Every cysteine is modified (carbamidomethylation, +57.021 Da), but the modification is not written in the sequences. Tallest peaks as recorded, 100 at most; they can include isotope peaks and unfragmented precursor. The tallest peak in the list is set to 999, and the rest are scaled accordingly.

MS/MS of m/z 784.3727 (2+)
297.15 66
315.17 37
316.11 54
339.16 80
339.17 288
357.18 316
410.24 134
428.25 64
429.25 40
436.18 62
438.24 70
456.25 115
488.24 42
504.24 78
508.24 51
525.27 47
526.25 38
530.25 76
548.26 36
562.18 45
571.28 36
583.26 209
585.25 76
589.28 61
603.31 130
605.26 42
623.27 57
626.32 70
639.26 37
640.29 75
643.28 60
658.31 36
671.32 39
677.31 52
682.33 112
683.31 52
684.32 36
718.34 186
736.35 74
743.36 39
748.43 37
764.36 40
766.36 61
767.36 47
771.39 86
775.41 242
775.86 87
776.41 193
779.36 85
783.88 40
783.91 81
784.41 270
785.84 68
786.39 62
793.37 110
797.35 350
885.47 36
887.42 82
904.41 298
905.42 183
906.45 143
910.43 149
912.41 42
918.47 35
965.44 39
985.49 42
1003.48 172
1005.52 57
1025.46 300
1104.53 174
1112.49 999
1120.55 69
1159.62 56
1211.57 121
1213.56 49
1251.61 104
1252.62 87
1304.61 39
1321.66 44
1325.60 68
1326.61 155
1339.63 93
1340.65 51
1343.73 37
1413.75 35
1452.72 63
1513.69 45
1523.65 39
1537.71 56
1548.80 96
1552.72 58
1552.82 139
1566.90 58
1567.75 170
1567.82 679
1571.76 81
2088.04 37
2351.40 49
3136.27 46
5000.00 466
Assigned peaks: 436.18 is y3 +CEK; 583.26 is y4 +F; 682.33 is y5 +V; 797.35 is y6 +D; 910.43 is y7 +I; 1025.46 is y8 +D; 1112.49 is y9 +S; 1211.57 is y10 +V; 1325.60 is y11 +N; 357.18 is b3 +ELN; 456.25 is b4 +V; 658.31 is b6 +SD; 771.39 is b7 +I; 985.49 is b9 +DV; 339.17 is b3-18; 438.24 is b4-18; 526.25 is b5-17; 640.29 is b6-18; 428.25 is a4; 429.25 is a4 M+1
Assignment: ELNVSDIDVFCEK, 0.99
Chemical formula: C67H106N16O25S; Precursor error: +4.6 ppm; Bonds covered: 9 of 12

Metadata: The material is from Adineta vaga. Recorded for this sample: material: whole animal soluble protein extract. The proteins were cleaved with trypsin. Source instrument: timsTOF Pro.